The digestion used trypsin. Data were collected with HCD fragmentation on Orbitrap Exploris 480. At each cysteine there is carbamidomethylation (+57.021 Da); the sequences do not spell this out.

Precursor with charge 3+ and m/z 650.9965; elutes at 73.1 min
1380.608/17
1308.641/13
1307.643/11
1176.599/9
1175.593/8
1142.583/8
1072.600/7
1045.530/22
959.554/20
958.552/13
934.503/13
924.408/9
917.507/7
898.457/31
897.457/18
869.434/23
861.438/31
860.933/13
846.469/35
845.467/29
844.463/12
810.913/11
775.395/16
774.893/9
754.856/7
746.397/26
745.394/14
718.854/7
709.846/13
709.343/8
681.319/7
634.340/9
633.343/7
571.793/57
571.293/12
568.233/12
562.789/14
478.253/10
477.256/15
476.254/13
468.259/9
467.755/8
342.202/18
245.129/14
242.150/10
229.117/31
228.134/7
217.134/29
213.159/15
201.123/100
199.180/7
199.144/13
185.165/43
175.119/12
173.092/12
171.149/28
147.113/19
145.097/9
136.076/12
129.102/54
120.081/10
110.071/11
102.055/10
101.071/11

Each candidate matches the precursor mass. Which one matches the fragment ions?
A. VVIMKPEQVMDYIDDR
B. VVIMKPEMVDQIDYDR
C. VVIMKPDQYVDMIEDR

Candidate B. b and y ions that find a matching peak: 5 for A, 8 for B and 4 for C.

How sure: 99%
Peak identities: imm(Q) at 101.071; imm(E) at 102.055; imm(Y) at 136.076; a2 at 171.149; y1 at 175.119; b2 at 199.144; y4 at 568.233; y5 at 681.319; y12²⁺ at 754.856; y7 at 924.408; b10 at 1142.583; y11 at 1380.608